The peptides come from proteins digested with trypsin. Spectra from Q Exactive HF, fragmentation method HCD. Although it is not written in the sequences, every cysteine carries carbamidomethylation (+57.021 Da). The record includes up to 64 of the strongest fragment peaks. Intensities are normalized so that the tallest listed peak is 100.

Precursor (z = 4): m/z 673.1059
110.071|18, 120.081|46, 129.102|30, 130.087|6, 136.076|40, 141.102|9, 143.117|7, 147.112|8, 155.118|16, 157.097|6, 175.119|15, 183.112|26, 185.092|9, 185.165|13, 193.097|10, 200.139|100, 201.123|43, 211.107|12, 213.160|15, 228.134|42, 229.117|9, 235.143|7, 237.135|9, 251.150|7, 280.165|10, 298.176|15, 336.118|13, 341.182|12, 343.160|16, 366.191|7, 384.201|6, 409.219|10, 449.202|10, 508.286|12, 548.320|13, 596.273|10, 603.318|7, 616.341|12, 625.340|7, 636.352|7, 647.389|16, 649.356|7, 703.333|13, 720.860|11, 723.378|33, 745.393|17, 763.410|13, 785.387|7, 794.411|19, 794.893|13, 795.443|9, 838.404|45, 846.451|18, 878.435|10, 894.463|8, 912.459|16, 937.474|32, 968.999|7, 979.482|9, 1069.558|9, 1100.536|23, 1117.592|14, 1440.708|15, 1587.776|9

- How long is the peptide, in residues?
  23 amino acid residues.

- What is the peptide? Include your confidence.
  NLDLPSLIHVFPDKYVDSQVFSR
Estimated probability: 0.99

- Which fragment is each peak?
  imm(H)	110.071
imm(F)	120.081
imm(Y)	136.076
internal-PS-CO	157.097
y1	175.119
internal-SL-H2O	183.112
internal-PS	185.092
a2	200.139
internal-SL	201.123
b2-NH3	211.107
b2	228.134
internal-LD	229.117
internal-HV	237.135
internal-IH	251.150
internal-LPS-H2O	280.165
internal-LPS	298.176
internal-PDK	341.182
b3	343.160
internal-HVF	384.201
y3	409.219
y4	508.286
internal-PSLIH	548.320
internal-PDKYV	603.318
b11-H2O(2+)	616.341
y5	636.352
internal-PSLIHV	647.389
y12(2+)	720.860
y6	723.378
y19(3+)	745.393
y13-H2O(2+)	785.387
b14(2+)	795.443
y7	838.404
y15(2+)	912.459
y8	937.474
y16(2+)	968.999
y9	1100.536
y19(2+)	1117.592
y12	1440.708
y13	1587.776

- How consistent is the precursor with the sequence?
  The m/z calculates to 673.1051, so the error is +1.2 ppm.

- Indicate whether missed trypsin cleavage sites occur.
  Number missed: 1, directly after K14.

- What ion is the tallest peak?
  m/z 200.139 = a2; the first 2 residues (NL), charge 1+, minus CO.

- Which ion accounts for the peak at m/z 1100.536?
  The ion y9 accounts for m/z 1100.536: the last 9 residues (YVDSQVFSR), charge 1+.